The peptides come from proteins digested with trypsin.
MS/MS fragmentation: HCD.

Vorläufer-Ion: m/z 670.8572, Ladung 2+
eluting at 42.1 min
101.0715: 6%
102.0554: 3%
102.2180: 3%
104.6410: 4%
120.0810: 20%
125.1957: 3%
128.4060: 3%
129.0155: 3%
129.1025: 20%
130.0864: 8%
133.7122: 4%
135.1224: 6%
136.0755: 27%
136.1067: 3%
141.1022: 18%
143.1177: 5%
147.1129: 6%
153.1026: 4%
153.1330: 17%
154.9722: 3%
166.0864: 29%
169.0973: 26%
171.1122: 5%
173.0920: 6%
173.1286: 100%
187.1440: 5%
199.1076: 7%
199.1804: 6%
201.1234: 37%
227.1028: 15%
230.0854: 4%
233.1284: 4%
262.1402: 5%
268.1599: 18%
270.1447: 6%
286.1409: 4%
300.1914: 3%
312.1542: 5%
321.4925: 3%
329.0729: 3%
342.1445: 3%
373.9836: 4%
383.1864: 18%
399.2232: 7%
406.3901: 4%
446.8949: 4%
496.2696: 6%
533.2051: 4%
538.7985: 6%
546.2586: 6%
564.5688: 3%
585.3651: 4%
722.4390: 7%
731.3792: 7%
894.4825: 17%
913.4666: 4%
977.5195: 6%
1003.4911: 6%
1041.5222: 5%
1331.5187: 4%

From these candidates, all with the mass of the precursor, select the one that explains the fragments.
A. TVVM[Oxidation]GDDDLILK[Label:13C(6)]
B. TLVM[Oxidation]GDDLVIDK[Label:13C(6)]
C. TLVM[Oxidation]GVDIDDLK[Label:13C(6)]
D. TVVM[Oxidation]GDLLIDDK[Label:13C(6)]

The peptide is TVVM[Oxidation]GDLLIDDK[Label:13C(6)] (D). Ion types: b and y; matched: 6 for A, 2 for B, 2 for C and 9 for D.

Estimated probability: 0.99
Fragment ions: a2 (173.1286), b2 (201.1234), y2 (268.1599), y3 (383.1864), y1 (153.1330), y8 (894.4825), int. GDLL (399.2232), y6 (722.4390), y4 (496.2696), y1-H2O (135.1224), y9-CH4SO (977.5195), y9 (1041.5222), int. GDL (286.1409), b3 (300.1914), y1-NH3 (136.1067)